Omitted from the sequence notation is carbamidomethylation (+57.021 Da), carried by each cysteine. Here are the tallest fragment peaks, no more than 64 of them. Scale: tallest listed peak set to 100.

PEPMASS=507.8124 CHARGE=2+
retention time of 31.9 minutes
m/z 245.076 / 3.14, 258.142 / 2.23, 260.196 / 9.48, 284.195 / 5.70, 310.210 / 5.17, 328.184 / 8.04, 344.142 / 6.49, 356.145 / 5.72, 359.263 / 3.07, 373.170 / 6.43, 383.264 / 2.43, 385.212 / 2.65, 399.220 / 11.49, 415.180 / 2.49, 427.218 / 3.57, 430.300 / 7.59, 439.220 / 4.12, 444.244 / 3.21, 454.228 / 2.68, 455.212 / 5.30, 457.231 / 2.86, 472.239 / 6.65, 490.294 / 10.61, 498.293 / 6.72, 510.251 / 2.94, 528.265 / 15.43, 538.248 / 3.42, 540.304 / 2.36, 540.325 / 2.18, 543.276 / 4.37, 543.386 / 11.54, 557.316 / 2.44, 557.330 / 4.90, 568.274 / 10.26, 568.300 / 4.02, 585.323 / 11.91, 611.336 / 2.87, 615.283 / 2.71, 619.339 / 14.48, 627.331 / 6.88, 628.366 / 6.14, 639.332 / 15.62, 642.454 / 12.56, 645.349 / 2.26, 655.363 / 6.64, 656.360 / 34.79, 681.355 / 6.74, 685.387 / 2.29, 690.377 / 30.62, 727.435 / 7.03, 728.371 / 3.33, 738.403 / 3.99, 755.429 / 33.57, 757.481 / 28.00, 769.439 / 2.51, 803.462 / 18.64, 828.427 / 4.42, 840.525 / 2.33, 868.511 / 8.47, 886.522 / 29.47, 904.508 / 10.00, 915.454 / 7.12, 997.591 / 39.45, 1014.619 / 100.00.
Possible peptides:
* KEDVLAVLK: 0.99
Modifications: none
Elemental formula: C46H83N11O14
Intensity explained: 62%
Bonds covered: 8 of 8
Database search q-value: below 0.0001
From protein: DNA-directed RNA polymerase subunit beta (rpoB, B8GZW7)
Protein positions: 430-438
Protein's organism: Caulobacter vibrioides
Measured neutral mass: 1013.610 Da
Peak annotations: 1014.62 -> precursor | 656.36 -> b6 | 755.43 -> b7 | 886.52 -> y8 | 757.48 -> y7 | 639.33 -> b6-NH3 | 642.45 -> y6 | 585.32 -> b5 | 543.39 -> y5 | 399.22 -> int DVLA | 260.20 -> y2 | 868.51 -> b8 | 328.18 -> int DVL | 430.30 -> y4 | 727.44 -> a7 | 472.24 -> b4 | 344.14 -> int EDV | 373.17 -> b3 | 628.37 -> a6 | 356.15 -> b3-NH3 | 284.20 -> int VLA | 455.21 -> b4-NH3 | 557.33 -> a5 | 568.30 -> b5-NH3 | 738.40 -> b7-NH3 | 444.24 -> a4 | 359.26 -> y3 | 457.23 -> int EDVL | 454.23 -> b4-H2O | 383.26 -> int VLAV | 258.14 -> b2
Probable co-eluting peptide: VSFIETYR (2+, m/z 507.77): 568.27 -> y4 | 681.36 -> y5 | 828.43 -> y6 | 915.45 -> y7

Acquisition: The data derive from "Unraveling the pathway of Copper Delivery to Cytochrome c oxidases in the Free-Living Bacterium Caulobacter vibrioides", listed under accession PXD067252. Species of origin: Caulobacter vibrioides NA1000. Experimental condition: strain: NA1000; material: whole cells. For digestion, trypsin was used. The experiment used timsTOF Pro as its mass spectrometer.